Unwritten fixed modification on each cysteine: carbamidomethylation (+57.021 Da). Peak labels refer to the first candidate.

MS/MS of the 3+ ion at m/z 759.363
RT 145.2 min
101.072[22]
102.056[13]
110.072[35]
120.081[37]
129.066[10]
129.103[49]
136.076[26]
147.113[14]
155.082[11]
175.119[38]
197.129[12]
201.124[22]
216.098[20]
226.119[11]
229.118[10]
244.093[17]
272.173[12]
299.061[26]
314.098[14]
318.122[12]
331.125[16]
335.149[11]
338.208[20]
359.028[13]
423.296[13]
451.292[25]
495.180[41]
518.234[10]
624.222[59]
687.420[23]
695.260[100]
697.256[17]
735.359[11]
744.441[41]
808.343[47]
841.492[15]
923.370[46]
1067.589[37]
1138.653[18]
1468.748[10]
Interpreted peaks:
m/z 175.119: y1 +R
m/z 335.149: y2 +C
m/z 495.180: y3 +C
m/z 624.222: y4 +E
m/z 695.260: y5 +A
m/z 808.343: y6 +L
m/z 923.370: y7 +D
m/z 338.208: b3 +[-17.0265]-QLI
m/z 451.292: b4 +I
m/z 687.420: b6 +VH
m/z 744.441: b7 +G
m/z 841.492: b8 +P
m/z 1067.589: b10 +PE
m/z 1468.748: b14
m/z 318.122: y2-17
m/z 197.129: a2
m/z 423.296: a4
m/z 155.082: internal-GP
m/z 201.124: internal-DL-28
m/z 216.098: internal-SQ
m/z 229.118: internal-DL
m/z 244.093: internal-QD
m/z 331.125: internal-SQD
m/z 101.072: imm Q
m/z 102.056: imm E
m/z 110.072: imm H
Sequence: [-17.0265]-QLIIVHGPPEASQDLAECCR (near certain)
Mods: cyclisation to pyroglutamate on the N-terminus
Molecular formula: C96H154N28O32S2
Measured neutral mass: 2275.067 Da

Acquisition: The sample was prepared from Homo sapiens. Conditions of this sample: material: peripheral blood mononuclear cells; treatment: inflammatory stimulation; extract: nuclear proteins; method: Q Exactive LC-MS/MS. Proteolysis was carried out with trypsin. Tandem mass spectra were obtained by HCD.